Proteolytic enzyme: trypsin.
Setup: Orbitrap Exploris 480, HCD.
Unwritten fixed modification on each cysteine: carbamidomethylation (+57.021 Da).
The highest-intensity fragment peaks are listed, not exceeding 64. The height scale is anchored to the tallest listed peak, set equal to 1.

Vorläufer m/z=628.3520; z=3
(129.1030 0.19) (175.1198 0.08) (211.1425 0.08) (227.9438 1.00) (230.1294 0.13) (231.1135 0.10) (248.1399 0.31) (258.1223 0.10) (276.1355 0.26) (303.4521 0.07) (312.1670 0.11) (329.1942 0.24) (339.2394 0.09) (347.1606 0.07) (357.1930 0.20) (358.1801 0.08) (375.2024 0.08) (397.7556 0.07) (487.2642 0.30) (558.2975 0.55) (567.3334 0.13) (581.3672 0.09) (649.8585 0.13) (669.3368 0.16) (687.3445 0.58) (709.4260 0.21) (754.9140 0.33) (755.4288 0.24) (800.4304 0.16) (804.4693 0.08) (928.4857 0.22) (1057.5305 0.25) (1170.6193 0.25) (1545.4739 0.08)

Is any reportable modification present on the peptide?
No, there is none to report.

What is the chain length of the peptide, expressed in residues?
The peptide has 17 residues.

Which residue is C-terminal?
That is arginine (R).

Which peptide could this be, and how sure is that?
QFVPIKIEQIEAGTPGR 0.99

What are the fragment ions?
- y1, 175.1198
- a2, 248.1399
- b2-H2O, 258.1223
- b2, 276.1355
- y3-NH3, 312.1670
- y3, 329.1942
- int(PIK), 339.2394
- b3-H2O, 357.1930
- b3-NH3, 358.1801
- b3, 375.2024
- y5, 487.2642
- y6, 558.2975
- b5-H2O, 567.3334
- int(PIKIE), 581.3672
- y12++, 649.8585
- y7-H2O, 669.3368
- y7, 687.3445
- int(PIKIEQ), 709.4260
- y8, 800.4304
- y15++, 804.4693
- y9, 928.4857
- y10, 1057.5305
- y11, 1170.6193